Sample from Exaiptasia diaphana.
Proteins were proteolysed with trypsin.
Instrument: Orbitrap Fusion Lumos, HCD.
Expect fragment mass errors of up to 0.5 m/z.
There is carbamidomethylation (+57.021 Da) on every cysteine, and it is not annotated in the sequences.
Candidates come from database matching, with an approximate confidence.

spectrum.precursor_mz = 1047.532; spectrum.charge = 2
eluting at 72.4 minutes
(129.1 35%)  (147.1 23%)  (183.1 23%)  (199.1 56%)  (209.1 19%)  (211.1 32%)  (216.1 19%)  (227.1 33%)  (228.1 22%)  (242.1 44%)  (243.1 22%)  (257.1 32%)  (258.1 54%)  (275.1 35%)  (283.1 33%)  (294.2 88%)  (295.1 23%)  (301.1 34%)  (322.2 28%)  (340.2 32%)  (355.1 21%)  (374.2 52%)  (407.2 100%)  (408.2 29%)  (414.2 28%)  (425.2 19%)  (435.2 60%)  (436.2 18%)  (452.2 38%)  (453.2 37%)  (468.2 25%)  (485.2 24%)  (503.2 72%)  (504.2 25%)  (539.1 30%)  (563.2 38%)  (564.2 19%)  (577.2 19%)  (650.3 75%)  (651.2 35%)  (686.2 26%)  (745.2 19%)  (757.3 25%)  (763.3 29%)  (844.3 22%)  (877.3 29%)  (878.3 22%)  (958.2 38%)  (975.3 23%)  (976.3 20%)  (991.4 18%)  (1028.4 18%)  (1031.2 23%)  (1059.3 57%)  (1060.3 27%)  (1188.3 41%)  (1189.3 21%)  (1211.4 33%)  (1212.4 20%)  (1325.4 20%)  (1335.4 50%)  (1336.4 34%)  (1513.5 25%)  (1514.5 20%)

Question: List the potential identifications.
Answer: EPLLQSTNYGNNLFEVQK
Reliability: very high

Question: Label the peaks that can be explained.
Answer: 129.1 = y1-H2O | 147.1 = y1 | 199.1 = a2 | 209.1 = b2-H2O | 227.1 = b2 | 257.1 = y2-H2O | 258.1 = y2-NH3 | 275.1 = y2 | 322.2 = b3-H2O | 340.2 = b3 | 374.2 = y3 | 425.2 = a4 | 435.2 = b4-H2O | 436.2 = b4-H2O 13C | 485.2 = y4-H2O | 503.2 = y4 | 504.2 = y4 13C | 563.2 = b5-H2O | 650.3 = y5 | 651.2 = y5 13C | 757.3 = y13^2 | 763.3 = y6 | 877.3 = y7 | 991.4 = y8 | 1028.4 = b9-H2O | 1211.4 = y10 | 1212.4 = y10 13C

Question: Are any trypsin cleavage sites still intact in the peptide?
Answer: No site was missed.

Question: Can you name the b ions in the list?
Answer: b2 and b3.

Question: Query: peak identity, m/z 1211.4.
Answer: m/z 1211.4 represents y10, namely the last 10 residues (YGNNLFEVQK), charge 1+.

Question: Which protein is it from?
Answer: Spectrin beta chain (A0A913X4F3), residues 1551 to 1568 (other genes whose proteins hold it: 1).